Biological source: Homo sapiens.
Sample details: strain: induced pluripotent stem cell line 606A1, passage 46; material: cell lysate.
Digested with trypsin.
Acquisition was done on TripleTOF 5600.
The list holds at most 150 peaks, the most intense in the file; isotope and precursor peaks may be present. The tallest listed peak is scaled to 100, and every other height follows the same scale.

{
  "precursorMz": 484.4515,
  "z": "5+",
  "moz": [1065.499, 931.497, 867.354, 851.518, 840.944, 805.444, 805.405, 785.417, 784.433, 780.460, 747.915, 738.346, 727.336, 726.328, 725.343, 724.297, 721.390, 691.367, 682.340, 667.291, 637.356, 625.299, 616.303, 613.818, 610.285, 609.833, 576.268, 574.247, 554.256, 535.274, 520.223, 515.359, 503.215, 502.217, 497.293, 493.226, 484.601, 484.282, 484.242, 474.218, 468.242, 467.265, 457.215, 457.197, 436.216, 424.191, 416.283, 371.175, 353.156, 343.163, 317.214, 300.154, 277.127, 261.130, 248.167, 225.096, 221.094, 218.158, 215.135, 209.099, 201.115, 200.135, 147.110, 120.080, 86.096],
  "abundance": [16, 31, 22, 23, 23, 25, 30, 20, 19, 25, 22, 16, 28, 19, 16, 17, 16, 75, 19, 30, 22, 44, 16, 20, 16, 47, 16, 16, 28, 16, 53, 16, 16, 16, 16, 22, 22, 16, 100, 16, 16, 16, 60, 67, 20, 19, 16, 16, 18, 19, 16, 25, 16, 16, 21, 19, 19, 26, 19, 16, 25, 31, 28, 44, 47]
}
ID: NIDNPALADIYTEHAHQVVVAK
Estimated confidence: 0.99
Runners-up: none in contention
Mods: none; Calculated monoisotopic mass: 2417.2339 Da; Precursor error: -5.3 ppm; Bond coverage: 15 of 21; Protein's organism: Homo sapiens; Residues whose order the peaks leave open: N1-D3, T12-H14, H16-Q17, V20-A21
Peak labels:
ion	m/z
imm. L/I	86.096
y1	147.110
a2	200.135
int(LAD)	300.154
y3	317.214
b3	343.163
y4	416.283
b4	457.197
int(PALAD)	468.242
int(HAHQ)	474.218
int(DIYT)	493.226
y5	515.359
b5	554.256
y11 2+	609.833
b6	625.299
y12 2+	691.367
y13 2+	747.915
y7	780.460
y14 2+	805.405
y15 2+	840.944
y8	851.518